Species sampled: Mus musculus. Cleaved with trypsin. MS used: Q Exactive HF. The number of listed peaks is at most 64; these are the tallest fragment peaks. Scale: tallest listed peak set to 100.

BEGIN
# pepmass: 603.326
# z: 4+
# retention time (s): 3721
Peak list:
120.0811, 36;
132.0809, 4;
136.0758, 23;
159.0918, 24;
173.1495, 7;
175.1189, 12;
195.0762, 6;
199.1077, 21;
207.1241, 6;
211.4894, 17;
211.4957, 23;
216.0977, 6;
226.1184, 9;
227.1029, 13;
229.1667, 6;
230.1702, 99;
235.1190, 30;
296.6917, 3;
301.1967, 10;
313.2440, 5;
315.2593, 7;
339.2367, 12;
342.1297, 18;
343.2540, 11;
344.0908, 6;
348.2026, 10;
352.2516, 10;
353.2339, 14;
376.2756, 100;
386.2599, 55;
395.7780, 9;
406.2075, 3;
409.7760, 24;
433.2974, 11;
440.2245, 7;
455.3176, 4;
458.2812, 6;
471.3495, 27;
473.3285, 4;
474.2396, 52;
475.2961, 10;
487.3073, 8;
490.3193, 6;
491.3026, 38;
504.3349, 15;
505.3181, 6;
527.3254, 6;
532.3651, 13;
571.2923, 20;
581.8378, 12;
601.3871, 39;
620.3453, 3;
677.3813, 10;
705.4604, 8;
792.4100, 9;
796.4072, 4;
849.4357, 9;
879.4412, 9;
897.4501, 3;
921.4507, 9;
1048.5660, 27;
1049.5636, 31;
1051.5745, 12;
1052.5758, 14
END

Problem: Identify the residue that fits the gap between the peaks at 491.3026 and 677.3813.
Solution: The gap is 186.0787, which matches tryptophan (W), residue mass 186.0793.

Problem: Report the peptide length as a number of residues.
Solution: 16 amino acid residues.

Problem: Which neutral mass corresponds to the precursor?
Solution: 2409.275 Da, where the mass equals 4 times (m/z − 1.00728).

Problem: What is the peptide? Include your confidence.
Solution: IK[+229.1629]PHLMSQEVPEDWDK[+229.1629]
Certainty: firm, 99%

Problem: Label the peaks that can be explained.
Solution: imm W 159.0918; whole tag 230.1702; internal-PED 342.1297; internal-PHL 348.2026; b4²⁺ 353.2339; y1 376.2756; b5²⁺ 409.7760; b2 471.3495; b6²⁺ 475.2961; y2 491.3026; y3 677.3813; b4 705.4604; y4 792.4100; y5 921.4507

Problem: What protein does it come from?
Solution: Protein disulfide-isomerase (P4hb, P09103), residues 353 to 368.

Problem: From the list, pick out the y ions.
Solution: y1, y2, y3, y4 and y5.

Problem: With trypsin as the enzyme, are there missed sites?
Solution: Zero missed sites.

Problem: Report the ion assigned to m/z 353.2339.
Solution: The peak at m/z 353.2339 belongs to b4²⁺, i.e. the first 4 residues (IKPH), charge 2+.